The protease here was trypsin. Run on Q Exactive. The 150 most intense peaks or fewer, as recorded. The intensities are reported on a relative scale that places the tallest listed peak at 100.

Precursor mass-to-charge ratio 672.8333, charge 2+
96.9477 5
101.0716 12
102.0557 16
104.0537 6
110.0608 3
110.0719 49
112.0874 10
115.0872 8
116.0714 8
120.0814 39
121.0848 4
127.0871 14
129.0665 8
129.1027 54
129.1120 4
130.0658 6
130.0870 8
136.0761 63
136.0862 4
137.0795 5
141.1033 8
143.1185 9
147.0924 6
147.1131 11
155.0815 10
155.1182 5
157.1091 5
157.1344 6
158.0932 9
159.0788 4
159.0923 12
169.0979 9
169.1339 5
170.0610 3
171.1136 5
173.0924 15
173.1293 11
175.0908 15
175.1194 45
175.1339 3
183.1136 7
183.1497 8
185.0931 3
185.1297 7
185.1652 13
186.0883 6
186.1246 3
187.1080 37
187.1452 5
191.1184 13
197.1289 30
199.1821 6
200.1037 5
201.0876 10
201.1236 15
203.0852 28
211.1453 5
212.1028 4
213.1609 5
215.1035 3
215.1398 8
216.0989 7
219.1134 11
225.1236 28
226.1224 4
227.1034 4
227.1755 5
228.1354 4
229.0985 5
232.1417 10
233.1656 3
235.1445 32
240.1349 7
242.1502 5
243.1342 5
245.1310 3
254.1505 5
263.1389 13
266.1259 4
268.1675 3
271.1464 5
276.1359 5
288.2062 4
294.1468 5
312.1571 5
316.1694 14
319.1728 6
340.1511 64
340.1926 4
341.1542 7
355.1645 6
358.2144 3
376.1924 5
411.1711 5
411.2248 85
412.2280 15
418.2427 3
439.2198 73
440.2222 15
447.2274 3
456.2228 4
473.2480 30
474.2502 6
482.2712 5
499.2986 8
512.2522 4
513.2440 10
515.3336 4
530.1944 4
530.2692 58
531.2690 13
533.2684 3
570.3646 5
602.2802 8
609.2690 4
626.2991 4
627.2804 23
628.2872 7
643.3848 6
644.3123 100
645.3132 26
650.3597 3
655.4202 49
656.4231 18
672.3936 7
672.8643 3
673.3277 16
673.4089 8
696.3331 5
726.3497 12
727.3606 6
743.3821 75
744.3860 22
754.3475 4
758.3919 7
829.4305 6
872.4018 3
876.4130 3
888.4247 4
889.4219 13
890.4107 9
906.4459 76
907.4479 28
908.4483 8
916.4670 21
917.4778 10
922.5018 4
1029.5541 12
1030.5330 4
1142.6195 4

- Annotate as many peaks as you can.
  {"175.1194": "y1", "232.1417": "y2", "319.1728": "y3", "376.1924": "y4", "473.2480": "y5", "530.2692": "y6", "644.3123": "y7", "743.3821": "y8", "906.4459": "y9", "225.1236": "b2", "340.1511": "b3", "439.2198": "b4", "602.2802": "b5", "157.1091": "y1-H2O", "158.0932": "y1-NH3", "456.2228": "y5-NH3", "513.2440": "y6-NH3", "626.2991": "y7-H2O", "627.2804": "y7-NH3", "726.3497": "y8-NH3", "889.4219": "y9-NH3", "197.1289": "a2", "312.1571": "a3", "411.2248": "a4", "127.0871": "internal GP-CO", "155.0815": "internal GP", "187.1080": "internal DV-CO", "212.1028": "internal GPG", "215.1035": "internal DV", "235.1445": "internal VY-CO", "263.1389": "internal VY", "101.0716": "immonium Q", "112.0874": "immonium R-NH3", "136.0761": "immonium Y", "137.0795": "immonium Y 13C", "341.1542": "b3 13C", "412.2280": "a4 13C", "440.2222": "b4 13C", "474.2502": "y5 13C", "531.2690": "y6 13C", "628.2872": "y7-NH3 13C", "645.3132": "y7 13C", "744.3860": "y8 13C", "907.4479": "y9 13C", "908.4483": "y9 13C2"}

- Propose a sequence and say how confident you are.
  (-17.03)-QIDVYVNGPGSGR
How sure: 0.99
Other candidates: nothing close

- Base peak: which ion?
  You are looking at y7 at m/z 644.3123, which corresponds to the last 7 residues (NGPGSGR), charge 1+.

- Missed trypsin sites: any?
  No missed sites.

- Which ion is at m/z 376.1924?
  The ion y4 accounts for m/z 376.1924: the last 4 residues (GSGR), charge 1+.

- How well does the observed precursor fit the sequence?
  theoretical_mz=672.8308; error=+3.8 ppm.